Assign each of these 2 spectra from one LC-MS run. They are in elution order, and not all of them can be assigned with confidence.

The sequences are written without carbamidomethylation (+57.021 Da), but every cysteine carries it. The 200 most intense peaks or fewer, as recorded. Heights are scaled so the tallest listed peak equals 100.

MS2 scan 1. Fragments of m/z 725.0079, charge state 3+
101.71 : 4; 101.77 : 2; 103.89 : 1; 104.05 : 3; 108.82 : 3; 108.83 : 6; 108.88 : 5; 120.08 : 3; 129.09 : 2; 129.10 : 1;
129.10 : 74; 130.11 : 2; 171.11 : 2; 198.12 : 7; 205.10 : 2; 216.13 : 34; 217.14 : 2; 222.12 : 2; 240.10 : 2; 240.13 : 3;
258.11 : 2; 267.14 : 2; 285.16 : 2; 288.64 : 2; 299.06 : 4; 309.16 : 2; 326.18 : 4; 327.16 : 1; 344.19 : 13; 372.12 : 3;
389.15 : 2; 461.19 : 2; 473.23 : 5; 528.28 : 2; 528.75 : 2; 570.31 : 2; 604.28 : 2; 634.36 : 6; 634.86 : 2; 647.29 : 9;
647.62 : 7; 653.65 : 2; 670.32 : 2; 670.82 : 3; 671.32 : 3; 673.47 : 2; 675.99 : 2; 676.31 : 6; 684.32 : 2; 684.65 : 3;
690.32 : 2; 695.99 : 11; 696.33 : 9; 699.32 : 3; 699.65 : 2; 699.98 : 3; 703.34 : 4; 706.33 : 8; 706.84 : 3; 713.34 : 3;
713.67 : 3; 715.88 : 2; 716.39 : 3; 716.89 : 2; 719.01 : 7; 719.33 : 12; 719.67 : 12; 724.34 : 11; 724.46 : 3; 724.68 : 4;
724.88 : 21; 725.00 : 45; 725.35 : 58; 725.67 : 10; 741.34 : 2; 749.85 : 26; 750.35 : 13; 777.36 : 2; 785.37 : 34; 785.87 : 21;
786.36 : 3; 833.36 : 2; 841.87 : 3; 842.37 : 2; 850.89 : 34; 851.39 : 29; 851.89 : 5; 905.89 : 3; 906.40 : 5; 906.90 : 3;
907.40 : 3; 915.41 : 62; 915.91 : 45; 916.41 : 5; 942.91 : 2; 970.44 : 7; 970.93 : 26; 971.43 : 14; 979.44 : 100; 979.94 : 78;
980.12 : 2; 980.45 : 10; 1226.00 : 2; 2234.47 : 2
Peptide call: SKQEMASASSSQRGR(+14.02)SGSGNF
Est. probability: 0.25
Could also be: SKQEMASASSSQR(+14.02)GRSGSGNF (0.10)
Peak annotations for the first candidate: y19++ = 979.44, y19++ M+1 = 979.94, y18++ = 915.41, y18++ M+1 = 915.91, parent+++ = 725.00, y17++ = 850.89, y16++ = 785.37, b2 = 216.13, y17++ M+1 = 851.39, y15++ = 749.85, y19-NH3++ = 970.93, y16++ M+1 = 785.87, y19-NH3++ M+1 = 971.43, b3 = 344.19, y15++ M+1 = 750.35, parent-NH3+++ M+1 = 719.67, parent-NH3+++ = 719.33, y20+++ = 695.99, y19++ M+2 = 980.45, y20+++ M+1 = 696.33, y14++ = 706.33, b2-H2O = 198.12, y19-H2O++ = 970.44, parent-H2O+++ = 719.01, b4 = 473.23, y18-H2O++ = 906.40, y17++ M+2 = 851.89, y18++ M+2 = 916.41, b3-H2O = 326.18, y13++ M+1 = 671.32, F immonium = 120.08, y13++ = 670.82, M immonium = 104.05, y14++ M+1 = 706.84, y8-H2O = 777.36, internal QE = 258.11, y15-NH3++ = 741.34, b2 M+1 = 217.14, internal QEM = 389.15, internal QE-H2O = 240.10, b5 = 604.28, b3-NH3 = 327.16

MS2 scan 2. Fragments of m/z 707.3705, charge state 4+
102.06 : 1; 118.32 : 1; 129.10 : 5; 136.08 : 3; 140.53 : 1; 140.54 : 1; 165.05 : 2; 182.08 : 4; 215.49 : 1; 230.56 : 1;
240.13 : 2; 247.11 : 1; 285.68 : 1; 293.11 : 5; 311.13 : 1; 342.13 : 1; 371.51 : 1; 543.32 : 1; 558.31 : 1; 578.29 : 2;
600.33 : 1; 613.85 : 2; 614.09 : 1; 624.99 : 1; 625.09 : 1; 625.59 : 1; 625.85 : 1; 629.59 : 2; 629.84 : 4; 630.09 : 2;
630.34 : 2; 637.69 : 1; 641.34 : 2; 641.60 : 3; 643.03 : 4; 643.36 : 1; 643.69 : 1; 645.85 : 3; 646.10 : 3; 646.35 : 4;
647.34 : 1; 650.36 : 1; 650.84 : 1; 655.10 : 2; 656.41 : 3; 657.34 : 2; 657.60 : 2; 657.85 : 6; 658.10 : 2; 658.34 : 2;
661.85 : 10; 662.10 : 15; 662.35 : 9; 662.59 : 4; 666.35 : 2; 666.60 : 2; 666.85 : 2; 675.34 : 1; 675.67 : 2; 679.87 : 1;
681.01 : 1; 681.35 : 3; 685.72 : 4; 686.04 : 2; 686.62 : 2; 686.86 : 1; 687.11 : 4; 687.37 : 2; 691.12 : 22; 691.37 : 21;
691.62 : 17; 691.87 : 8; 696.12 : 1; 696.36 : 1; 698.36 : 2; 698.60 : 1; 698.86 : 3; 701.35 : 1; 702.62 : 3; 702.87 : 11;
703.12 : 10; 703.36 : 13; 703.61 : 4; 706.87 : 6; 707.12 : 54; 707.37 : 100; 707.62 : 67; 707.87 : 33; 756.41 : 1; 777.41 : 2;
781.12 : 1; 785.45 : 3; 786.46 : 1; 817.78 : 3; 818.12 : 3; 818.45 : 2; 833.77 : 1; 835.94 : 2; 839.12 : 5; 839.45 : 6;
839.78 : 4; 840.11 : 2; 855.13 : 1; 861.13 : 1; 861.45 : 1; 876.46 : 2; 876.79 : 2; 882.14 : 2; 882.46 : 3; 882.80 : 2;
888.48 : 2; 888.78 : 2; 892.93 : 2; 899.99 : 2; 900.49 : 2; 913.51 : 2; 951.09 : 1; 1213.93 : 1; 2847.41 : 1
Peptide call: RVISSIEQKTERNEKKQQM(+15.99)GKEY with an M+1 precursor
Est. probability: 0.99
Calculated monoisotopic mass: 2824.4501 Da; Intensity explained: 71%; Cleavages seen: 12 of 22; Source protein: 14-3-3 protein beta/alpha (YWHAB, P31946); Species: Homo sapiens
Peak annotations: parent++++ M+1 = 707.37, parent++++ M+2 = 707.62, parent++++ = 707.12, parent++++ M+3 = 707.87, parent-CH4SO++++ = 691.12, parent-CH4SO++++ M+1 = 691.37, parent-CH4SO++++ M+2 = 691.62, parent-NH3++++ M+2 = 703.36, parent-NH3++++ = 702.87, parent-NH3++++ M+1 = 703.12, parent-CH4SO++++ M+3 = 691.87, b21+++ M+1 = 839.45, y2-H2O = 293.11, b21+++ = 839.12, b17+++ = 685.72, y1 = 182.08, parent-NH3++++ M+3 = 703.61, b16+++ = 643.03, b21+++ M+2 = 839.78, b7 = 785.45, Y immonium = 136.08, parent-H2O++++ = 702.62, b6 = 656.41, b14++ = 835.94, b21+++ M+3 = 840.11, y14++ = 892.93, b15++ M+1 = 900.49, y9++ = 578.29, b8 = 913.51, b15++ = 899.99, b19+++ = 777.41, b22+++ = 882.14, b5 = 543.32, b16+++ M+1 = 643.36, b7 M+1 = 786.46, b15+++ = 600.33, y16+++ = 681.01, E immonium = 102.06, y2 = 311.13

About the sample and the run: Derived from Homo sapiens. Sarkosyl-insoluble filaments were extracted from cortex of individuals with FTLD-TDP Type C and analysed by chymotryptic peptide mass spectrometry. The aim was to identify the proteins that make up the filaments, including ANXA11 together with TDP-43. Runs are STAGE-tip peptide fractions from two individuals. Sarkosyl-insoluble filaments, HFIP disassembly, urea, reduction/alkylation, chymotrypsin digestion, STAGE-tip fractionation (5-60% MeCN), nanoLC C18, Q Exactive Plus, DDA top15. Sample details: material: prefrontal cortex, sarkosyl-insoluble filament extract; clinical group: FTLD-TDP type C; extract: sarkosyl-insoluble, chymotrypsin digest; fraction: 3. The peptides result from digestion with chymotrypsin. The instrument was Q Exactive Plus, and the fragmentation method was HCD.